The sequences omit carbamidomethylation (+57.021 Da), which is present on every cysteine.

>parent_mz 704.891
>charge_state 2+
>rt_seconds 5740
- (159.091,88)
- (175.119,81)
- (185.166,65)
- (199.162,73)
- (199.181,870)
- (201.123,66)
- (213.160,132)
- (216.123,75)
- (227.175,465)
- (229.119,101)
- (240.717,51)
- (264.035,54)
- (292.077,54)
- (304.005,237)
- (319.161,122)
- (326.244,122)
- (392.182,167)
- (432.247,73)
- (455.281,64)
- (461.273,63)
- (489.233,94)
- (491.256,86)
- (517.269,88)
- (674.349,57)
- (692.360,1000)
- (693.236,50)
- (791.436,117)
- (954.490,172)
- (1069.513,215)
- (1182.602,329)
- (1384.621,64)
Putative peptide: LILDYVPYIN[Deamidated]GK
Est. probability: 90%
Modifications: deamidation on N10; Elemental formula: C68H105N13O19; Matched intensity: 73%; Backbone bonds with an ion: 7 of 11; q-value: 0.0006; Protein match: Cytochrome b-c1 complex subunit 10 (si:ch1073-325m22.2, A0A8M1NX84); Residues: 40-51; Organism: Danio rerio; Stretches of unproven order: P7-Y8, N10-K12
Peak assignments: 319.161 is y3 | 432.247 is y4 | 692.360 is y6 | 791.436 is y7 | 954.490 is y8 | 1069.513 is y9 | 1182.602 is y10 | 227.175 is b2 | 455.281 is b4 | 199.181 is a2 | 201.123 is int LD-CO | 229.119 is int LD | 392.182 is int LDY | 489.233 is int PYIN[Deamidated]

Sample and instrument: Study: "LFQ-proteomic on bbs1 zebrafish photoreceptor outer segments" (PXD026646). Organism of origin: Danio rerio. Recorded for this sample: material: photoreceptor outer segments (retina); genotype: bbs1 knockout; time: adult, 5 months; extract: sucrose gradient enriched outer segments. For digestion, trypsin was used. Instrument: Q Exactive HF; fragmentation: HCD.